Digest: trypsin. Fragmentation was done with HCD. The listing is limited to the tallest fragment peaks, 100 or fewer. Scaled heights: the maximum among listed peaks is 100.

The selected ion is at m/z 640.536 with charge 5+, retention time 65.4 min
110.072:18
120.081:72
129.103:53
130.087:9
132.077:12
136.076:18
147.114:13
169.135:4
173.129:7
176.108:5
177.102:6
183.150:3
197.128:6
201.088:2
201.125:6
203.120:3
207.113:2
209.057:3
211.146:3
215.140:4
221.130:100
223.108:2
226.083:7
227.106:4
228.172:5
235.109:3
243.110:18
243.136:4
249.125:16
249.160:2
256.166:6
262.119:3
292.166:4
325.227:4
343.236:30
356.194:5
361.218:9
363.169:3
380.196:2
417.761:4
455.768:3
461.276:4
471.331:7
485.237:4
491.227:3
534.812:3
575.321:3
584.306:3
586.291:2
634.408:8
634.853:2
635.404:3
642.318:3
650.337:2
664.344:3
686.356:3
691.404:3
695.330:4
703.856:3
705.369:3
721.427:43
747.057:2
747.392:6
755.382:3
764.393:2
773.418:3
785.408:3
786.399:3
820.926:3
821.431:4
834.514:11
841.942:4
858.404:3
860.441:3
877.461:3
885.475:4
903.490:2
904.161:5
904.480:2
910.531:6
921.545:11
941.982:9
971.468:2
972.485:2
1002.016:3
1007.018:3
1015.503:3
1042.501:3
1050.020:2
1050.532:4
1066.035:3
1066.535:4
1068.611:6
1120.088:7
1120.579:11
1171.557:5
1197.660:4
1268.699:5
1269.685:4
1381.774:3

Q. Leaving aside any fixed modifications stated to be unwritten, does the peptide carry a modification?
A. No modifications to list.

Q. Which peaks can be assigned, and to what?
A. 147.114 = y1; 343.236 = y3; 471.331 = y4; 721.427 = y6; 361.218 = y6^2; 834.514 = y7; 417.761 = y7^2; 921.545 = y8; 461.276 = y8^2; 1068.611 = y9; 534.812 = y9^2; 1197.660 = y10; 1268.699 = y11; 634.853 = y11^2; 1381.774 = y12; 1120.088 = y19^2; 747.057 = y19^3; 903.490 = y23^3; 249.125 = b2; 363.169 = b3; 491.227 = b4; 1066.035 = b18^2; 129.103 = y1-H2O; 130.087 = y1-NH3; 228.172 = y2-H2O; 325.227 = y3-H2O; 221.130 = a2; 169.135 = internal-PV-CO; 173.129 = internal-IS-CO; 197.128 = internal-PV; 201.088 = internal-AE; 201.125 = internal-IS; 207.113 = internal-FS-CO; 215.140 = internal-IE-CO; 227.106 = internal-PE; 235.109 = internal-FS; 243.110 = internal-NQ; 243.136 = internal-IE; 262.119 = internal-FN; 292.166 = internal-YK; 356.194 = internal-NQI; 485.237 = internal-NQIE; 110.072 = imm(H); 120.081 = imm(F); 136.076 = imm(Y); 747.392 = y19^3 13C; 1066.535 = b18^2 13C

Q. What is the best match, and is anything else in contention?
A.
#1 TFNQIEVKPEMISHYLAEFSISYKPVK 99%